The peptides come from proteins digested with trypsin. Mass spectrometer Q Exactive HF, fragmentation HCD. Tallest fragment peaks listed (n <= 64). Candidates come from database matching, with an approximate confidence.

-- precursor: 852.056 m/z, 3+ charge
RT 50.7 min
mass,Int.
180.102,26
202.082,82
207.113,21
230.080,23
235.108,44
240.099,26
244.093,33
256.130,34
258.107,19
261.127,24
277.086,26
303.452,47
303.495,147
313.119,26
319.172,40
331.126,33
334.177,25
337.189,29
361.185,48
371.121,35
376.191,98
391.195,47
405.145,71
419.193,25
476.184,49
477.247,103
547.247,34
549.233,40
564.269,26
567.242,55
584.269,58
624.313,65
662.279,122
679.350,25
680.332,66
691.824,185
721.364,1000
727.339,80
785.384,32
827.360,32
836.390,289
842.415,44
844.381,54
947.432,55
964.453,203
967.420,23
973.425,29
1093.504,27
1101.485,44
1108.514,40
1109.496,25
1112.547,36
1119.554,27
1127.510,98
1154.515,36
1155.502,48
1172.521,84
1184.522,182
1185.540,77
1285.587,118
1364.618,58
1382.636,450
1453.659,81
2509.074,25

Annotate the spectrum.
202.082 b(2); 240.099 internal EQ-H2O; 244.093 internal QD; 256.130 internal PTG; 258.107 internal EQ; 261.127 internal LM(ox); 277.086 internal M(ox)E; 313.119 b(3)-H2O; 319.172 y(3); 331.126 b(3); 361.185 y(7)^2; 371.121 b(4)-NH3; 376.191 y(4); 405.145 internal M(ox)EQ; 419.193 internal PTGY; 476.184 internal M(ox)EQA; 477.247 y(5); 564.269 y(10)^2; 567.242 b(6)-NH3; 584.269 b(6); 624.313 y(6); 662.279 internal PTGYQD; 679.350 b(7)-H2O; 680.332 b(7)-NH3; 691.824 y(13)^2; 721.364 y(7); 727.339 y(14)^2; 827.360 b(8)-NH3; 836.390 y(8); 844.381 b(8); 947.432 y(9)-NH3; 964.453 y(9); 973.425 b(9); 1101.485 b(10); 1109.496 y(10)-H2O; 1127.510 y(10); 1154.515 b(11)-H2O; 1155.502 b(11)-NH3; 1172.521 b(11); 1184.522 y(11); 1285.587 y(12); 1364.618 y(13)-H2O; 1382.636 y(13); 1453.659 y(14)

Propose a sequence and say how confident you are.
NSEGPVLM(ox)EQAPTGYQDPFTGGSR
ID confidence: 0.99

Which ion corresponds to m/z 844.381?
What appears at m/z 844.381 is b(8), namely the first 8 residues (NSEGPVLM), charge 1+.